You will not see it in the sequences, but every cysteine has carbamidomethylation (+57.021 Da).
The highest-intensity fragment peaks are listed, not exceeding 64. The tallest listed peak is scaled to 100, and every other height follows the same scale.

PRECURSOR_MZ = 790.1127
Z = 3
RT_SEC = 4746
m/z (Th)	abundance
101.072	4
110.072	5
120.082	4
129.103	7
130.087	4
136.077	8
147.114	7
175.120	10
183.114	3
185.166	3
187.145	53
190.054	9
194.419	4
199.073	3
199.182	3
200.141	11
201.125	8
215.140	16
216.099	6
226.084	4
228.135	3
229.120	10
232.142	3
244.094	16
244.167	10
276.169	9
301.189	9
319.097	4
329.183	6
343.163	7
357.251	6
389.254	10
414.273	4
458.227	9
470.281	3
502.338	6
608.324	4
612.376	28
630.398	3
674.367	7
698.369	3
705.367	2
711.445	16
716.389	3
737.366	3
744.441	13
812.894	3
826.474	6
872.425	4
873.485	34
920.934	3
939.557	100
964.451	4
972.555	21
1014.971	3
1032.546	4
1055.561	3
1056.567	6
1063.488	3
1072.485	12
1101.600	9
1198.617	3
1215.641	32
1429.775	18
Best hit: (+42.01)-QLLTTIARTINEVENQILTR
Estimated confidence: 99%
Next best: none close
PTMs: acetylation on the N-terminus
Molecular formula: C102H178N30O34
Calculated monoisotopic mass: 2367.3122 Da
Error: +1.7 ppm
Share of listed intensity explained: 51%
Cleavages seen: 11 of 19
Labelled peaks:
175.120  y1 +R
276.169  y2 +T
389.254  y3 +L
502.338  y4 +I
630.398  y5 +Q
744.441  y6 +N
873.485  y7 +E
972.555  y8 +V
1101.600  y9 +E
1215.641  y10 +N
608.324  y10^2
1429.775  y12 +TI
1198.617  y10-NH3
187.145  int LT-CO
200.141  int IN-CO
201.125  int EV-CO
215.140  int LT
216.099  int NE-CO
226.084  int NE-H2O
228.135  int IN
229.120  int EV
244.094  int NE
329.183  int TIN
343.163  int NEV
458.227  int TINE
101.072  Imm-Q

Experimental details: Sample from Homo sapiens. Method used for fragmentation: HCD.